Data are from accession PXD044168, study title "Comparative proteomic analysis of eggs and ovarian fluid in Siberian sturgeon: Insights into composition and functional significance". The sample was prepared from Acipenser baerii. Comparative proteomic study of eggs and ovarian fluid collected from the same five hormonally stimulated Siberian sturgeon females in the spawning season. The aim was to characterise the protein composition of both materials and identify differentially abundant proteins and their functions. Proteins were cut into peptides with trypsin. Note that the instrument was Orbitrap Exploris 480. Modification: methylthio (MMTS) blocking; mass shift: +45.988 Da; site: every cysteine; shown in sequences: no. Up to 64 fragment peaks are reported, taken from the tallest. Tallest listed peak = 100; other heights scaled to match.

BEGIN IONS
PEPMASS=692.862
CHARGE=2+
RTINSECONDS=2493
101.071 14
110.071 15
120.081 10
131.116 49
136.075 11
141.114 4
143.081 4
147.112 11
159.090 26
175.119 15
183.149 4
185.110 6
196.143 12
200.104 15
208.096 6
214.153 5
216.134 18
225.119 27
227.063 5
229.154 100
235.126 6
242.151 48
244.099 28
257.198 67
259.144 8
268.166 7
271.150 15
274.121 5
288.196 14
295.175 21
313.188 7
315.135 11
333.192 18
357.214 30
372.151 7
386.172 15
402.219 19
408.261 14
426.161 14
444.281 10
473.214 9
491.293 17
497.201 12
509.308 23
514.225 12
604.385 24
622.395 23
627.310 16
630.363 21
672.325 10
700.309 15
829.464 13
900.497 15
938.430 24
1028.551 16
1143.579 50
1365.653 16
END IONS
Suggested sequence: LQDGAAAQWSKPL
Estimated confidence: 99%
Elemental formula: C62H97N17O19 | Calculated monoisotopic mass: 1383.7147 Da | Backbone bonds with an ion: 8 of 12 | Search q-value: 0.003 | From protein: Vitellogenin (EOD39_12989, A0A662YPP2) | Measured neutral mass: 1383.709 Da | Peptide ends: one end was not made by the enzyme | Order taken from the database: L1-Q2, G4-A5, S10-K11, P12-L13
Fragment annotation: 101.071 -> Imm-Q, 159.090 -> Imm-W, 200.104 -> int(GAA), 214.153 -> a2+, 229.154 -> y2+, 242.151 -> b2+, 295.175 -> int(SKP-H2O), 313.188 -> int(SKP), 372.151 -> int(QDGA), 444.281 -> y4+, 473.214 -> int(AQWS), 627.310 -> b7+, 630.363 -> y5+, 829.464 -> y7+, 900.497 -> y8+, 1028.551 -> y10+, 1143.579 -> y11+